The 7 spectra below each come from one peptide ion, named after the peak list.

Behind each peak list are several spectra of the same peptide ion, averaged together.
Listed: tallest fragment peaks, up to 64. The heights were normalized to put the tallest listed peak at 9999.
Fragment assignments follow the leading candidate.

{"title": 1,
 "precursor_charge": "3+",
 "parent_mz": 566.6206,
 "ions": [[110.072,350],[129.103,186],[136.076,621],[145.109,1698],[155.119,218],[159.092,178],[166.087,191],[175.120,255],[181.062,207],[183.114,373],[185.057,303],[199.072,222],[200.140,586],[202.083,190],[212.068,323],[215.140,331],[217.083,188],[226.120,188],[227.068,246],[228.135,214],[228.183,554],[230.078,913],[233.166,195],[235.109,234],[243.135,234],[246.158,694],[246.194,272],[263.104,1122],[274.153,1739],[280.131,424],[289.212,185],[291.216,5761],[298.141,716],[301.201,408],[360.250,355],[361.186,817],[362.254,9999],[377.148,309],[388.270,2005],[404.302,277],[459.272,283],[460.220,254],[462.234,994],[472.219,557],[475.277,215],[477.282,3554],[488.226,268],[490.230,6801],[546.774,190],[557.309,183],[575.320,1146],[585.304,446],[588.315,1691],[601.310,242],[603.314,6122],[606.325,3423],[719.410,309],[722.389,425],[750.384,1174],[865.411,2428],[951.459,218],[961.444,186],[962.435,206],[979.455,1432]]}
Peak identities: y1 = 291.216 | y2 = 362.254 | y3 = 477.282 | y4 = 606.325 | y5 = 719.410 | b1 = 274.153 | b2 = 361.186 | b3 = 490.230 | b4 = 603.314 | b5 = 750.384 | b6 = 865.411 | b7 = 979.455 | y3-H2O = 459.272 | y4-H2O = 588.315 | b3-H2O = 472.219 | b4-H2O = 585.304 | b7-H2O = 961.444 | b7-NH3 = 962.435 | a1 = 246.158 | a3 = 462.234 | a4 = 575.320 | a5 = 722.389 | a7 = 951.459 | internal SE-H2O = 199.072 | internal NI-CO = 200.140 | internal DN-CO = 202.083 | internal EL-CO = 215.140 | internal SE = 217.083 | internal NI = 228.135 | internal DN = 230.078 | internal FD-CO = 235.109 | internal EL = 243.135 | internal FD = 263.104 | internal FDN = 377.148 | cleaved tag = 145.109
Peptide candidates:
#1 (itraq4)-ESELFDNIEDAK(itraq4) (firm, 99%)

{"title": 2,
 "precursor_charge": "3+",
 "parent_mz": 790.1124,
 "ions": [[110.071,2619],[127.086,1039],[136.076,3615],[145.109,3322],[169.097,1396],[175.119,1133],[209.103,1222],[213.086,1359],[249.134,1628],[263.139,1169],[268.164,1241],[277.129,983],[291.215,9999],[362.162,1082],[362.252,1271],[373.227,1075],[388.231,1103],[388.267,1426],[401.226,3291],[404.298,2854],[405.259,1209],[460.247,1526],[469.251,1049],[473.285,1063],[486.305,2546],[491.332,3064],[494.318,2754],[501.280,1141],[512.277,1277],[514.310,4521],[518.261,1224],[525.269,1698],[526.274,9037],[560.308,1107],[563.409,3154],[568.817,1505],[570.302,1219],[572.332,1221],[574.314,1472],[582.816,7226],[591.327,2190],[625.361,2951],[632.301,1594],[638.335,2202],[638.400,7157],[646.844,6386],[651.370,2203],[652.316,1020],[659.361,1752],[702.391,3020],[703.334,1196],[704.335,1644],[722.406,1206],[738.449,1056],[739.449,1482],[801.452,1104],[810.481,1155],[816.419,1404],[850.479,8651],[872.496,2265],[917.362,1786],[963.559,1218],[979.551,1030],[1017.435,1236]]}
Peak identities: y1 = 291.215 | y2 = 404.298 | y3 = 491.332 | y4 = 638.400 | y6 = 850.479 | y7 = 963.559 | b3 = 401.226 | b4 = 514.310 | b5 = 651.370 | b6 = 722.406 | b8^2 = 469.251 | b9^2 = 526.274 | b10^2 = 582.816 | b11^2 = 646.844 | b8-H2O^2 = 460.247 | b11-NH3^2 = 638.335 | a3 = 373.227 | internal HA = 209.103 | internal PD = 213.086 | Imm-H = 110.071 | cleaved tag = 145.109
Peptide candidates:
#1 (itraq4)-ANALHATNNLQIIPDFSLK(itraq4) (firm, 99%)

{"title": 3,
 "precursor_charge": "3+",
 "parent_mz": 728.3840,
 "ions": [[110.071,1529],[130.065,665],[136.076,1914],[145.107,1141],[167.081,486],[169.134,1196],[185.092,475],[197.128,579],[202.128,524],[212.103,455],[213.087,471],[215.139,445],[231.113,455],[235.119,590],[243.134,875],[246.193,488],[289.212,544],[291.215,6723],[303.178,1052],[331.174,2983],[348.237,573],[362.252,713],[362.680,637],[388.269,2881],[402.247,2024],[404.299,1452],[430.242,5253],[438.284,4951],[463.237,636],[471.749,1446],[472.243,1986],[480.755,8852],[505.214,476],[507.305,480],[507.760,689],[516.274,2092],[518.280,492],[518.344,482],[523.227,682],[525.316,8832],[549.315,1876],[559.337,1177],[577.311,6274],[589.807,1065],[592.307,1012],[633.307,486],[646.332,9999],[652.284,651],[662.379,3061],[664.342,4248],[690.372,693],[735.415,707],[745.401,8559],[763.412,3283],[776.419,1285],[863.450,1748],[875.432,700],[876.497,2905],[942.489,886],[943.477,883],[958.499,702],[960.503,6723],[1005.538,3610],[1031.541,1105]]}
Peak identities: y1 = 291.215 | y2 = 438.284 | y3 = 525.316 | y4 = 662.379 | y5 = 776.419 | y6 = 863.450 | y7 = 960.503 | y7^2 = 480.755 | y8 = 1031.541 | y8^2 = 516.274 | y9^2 = 589.807 | b2 = 331.174 | b3 = 430.242 | b4 = 577.311 | b5 = 664.342 | b6 = 763.412 | b7 = 876.497 | b8 = 1005.538 | y3-H2O = 507.305 | y7-H2O = 942.489 | y7-NH3 = 943.477 | y7-H2O^2 = 471.749 | y7-NH3^2 = 472.243 | y8-NH3^2 = 507.760 | b5-H2O = 646.332 | b6-H2O = 745.401 | a2 = 303.178 | a3 = 402.247 | a4 = 549.315 | a6 = 735.415 | internal PS-H2O = 167.081 | internal PS = 185.092 | internal LE-CO = 215.139 | internal LE = 243.134 | internal PSNHS = 523.227 | Imm-H = 110.071 | cleaved tag = 145.107
Peptide candidates:
#1 (itraq4)-GEVFSVLEFAPSNHSFK(itraq4) (firm, 99%)

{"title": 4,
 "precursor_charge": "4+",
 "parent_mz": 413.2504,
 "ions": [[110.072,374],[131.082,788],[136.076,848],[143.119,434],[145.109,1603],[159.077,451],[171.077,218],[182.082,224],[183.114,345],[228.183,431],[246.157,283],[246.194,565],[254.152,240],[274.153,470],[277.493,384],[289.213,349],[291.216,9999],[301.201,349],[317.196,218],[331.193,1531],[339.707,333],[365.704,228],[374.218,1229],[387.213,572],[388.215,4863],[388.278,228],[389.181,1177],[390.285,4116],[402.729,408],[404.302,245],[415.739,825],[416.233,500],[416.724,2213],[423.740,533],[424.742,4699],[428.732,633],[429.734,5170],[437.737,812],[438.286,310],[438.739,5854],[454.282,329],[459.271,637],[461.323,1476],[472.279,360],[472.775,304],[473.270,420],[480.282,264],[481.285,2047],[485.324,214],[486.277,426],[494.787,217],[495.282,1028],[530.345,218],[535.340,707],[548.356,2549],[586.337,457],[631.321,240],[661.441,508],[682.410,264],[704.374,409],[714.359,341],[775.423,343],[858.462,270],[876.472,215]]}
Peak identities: y1 = 291.216 | y2 = 390.285 | y3 = 461.323 | y4 = 548.356 | y5 = 661.441 | y7^2 = 438.286 | b1 = 274.153 | b2 = 389.181 | b3^2 = 331.193 | b4 = 775.423 | b4^2 = 388.215 | b5 = 876.472 | b5^2 = 438.739 | b6^2 = 495.282 | y4-H2O = 530.345 | b5-H2O = 858.462 | b5-H2O^2 = 429.734 | b6-H2O^2 = 486.277 | b8-H2O^2 = 586.337 | a1 = 246.157 | internal SA-CO = 131.082 | internal SA = 159.077 | cleaved tag = 145.109
Peptide candidates:
#1 (itraq4)-EDK(itraq4)NTILSAVK(itraq4) (firm, 99%)

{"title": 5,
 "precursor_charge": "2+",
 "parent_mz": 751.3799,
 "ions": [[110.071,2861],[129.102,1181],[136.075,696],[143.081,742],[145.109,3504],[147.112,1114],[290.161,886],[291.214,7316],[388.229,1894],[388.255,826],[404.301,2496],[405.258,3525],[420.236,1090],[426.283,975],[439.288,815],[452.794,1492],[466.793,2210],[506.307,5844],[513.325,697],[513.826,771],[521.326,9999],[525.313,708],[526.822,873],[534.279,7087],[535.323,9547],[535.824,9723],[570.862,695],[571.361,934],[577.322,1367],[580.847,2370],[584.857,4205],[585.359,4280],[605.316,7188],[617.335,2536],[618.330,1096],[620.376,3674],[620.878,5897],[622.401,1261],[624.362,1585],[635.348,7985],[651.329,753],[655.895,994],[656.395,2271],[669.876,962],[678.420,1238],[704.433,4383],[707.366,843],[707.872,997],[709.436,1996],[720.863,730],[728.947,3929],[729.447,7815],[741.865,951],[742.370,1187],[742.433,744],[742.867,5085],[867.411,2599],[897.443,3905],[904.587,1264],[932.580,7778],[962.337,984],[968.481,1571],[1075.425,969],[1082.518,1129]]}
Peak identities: y1 = 291.214 | y2 = 405.258 | y3 = 506.307 | y4 = 635.348 | y6 = 897.443 | y7 = 968.481 | y8 = 1082.518 | b2 = 420.236 | b3 = 534.279 | b4 = 605.316 | b6 = 867.411 | y2-NH3 = 388.229 | y4-H2O = 617.335 | a4 = 577.322 | precursor-H2O^2 = 742.370 | precursor-NH3^2 = 742.867 | cleaved tag = 145.109 | y4-H2O+i = 618.330
Peptide candidates:
#1 (itraq4)-FQNAFDETNK(itraq4) (firm, 99%)

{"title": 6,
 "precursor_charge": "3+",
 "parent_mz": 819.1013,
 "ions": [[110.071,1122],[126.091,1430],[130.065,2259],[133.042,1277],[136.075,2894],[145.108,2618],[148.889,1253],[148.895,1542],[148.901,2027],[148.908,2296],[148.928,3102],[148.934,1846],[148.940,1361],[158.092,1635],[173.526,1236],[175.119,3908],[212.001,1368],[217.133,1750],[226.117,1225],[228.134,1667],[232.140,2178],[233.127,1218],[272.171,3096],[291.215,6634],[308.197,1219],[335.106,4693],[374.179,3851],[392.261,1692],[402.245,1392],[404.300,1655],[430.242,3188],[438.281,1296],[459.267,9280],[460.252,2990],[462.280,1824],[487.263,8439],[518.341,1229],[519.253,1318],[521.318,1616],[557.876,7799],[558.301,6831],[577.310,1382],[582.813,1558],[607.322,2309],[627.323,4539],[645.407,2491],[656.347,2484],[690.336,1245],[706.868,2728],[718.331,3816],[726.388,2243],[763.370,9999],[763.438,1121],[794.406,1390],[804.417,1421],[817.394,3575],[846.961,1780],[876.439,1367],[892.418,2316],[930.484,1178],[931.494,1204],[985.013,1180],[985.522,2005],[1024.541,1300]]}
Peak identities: y1 = 175.119 | y2 = 232.140 | y5 = 519.253 | y7 = 763.370 | y8 = 892.418 | y9^2 = 582.813 | y10^2 = 656.347 | y11^2 = 706.868 | y16^2 = 985.013 | b2 = 374.179 | b3 = 487.263 | b4 = 558.301 | b5 = 718.331 | b6 = 817.394 | b7 = 930.484 | b12^2 = 846.961 | y1-NH3 = 158.092 | a3 = 459.267 | a5 = 690.336 | internal NI = 228.134 | internal K(itraq4)E = 402.245 | internal TFK(itraq4) = 521.318 | Imm-C(cam) = 133.042 | cleaved tag = 145.108 | b7+i = 931.494 | y16^2+i = 985.522
Peptide candidates:
#1 (itraq4)-DNIAC(cam)VILTFK(itraq4)EPFGTEGR (firm, 99%)

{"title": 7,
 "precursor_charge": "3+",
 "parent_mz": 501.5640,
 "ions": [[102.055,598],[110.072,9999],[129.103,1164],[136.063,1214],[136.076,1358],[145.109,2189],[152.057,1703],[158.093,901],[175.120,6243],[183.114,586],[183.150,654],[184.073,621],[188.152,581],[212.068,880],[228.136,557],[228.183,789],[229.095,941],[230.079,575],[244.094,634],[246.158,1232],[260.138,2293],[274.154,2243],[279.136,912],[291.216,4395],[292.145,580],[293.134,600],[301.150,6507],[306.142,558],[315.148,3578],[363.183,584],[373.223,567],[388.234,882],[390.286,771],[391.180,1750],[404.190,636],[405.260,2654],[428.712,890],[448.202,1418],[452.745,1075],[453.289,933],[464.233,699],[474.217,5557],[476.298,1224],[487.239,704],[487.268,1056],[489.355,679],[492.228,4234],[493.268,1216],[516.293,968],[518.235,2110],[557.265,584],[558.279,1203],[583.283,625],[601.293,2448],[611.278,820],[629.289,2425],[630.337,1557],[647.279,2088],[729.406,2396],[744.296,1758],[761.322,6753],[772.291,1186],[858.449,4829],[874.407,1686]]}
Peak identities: y1 = 175.120 | y3 = 404.190 | y4 = 518.235 | y5 = 647.279 | y6 = 761.322 | y7 = 874.407 | b1 = 260.138 | b2 = 391.180 | b3 = 492.228 | b4 = 629.289 | b4^2 = 315.148 | b6^2 = 428.712 | y1-NH3 = 158.093 | y6-NH3 = 744.296 | b3-H2O = 474.217 | b4-H2O = 611.278 | b4-H2O^2 = 306.142 | a2 = 363.183 | a3 = 464.233 | a4 = 601.293 | internal IN = 228.136 | internal NN = 229.095 | internal ND = 230.079 | internal NE = 244.094 | Imm-E = 102.055 | Imm-H = 110.072 | cleaved tag = 145.109
Peptide candidates:
#1 (itraq4)-DMTHINENNDR (firm, 99%)

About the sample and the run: Biological source: Plasmodium falciparum. Precursor fragmentation: HCD.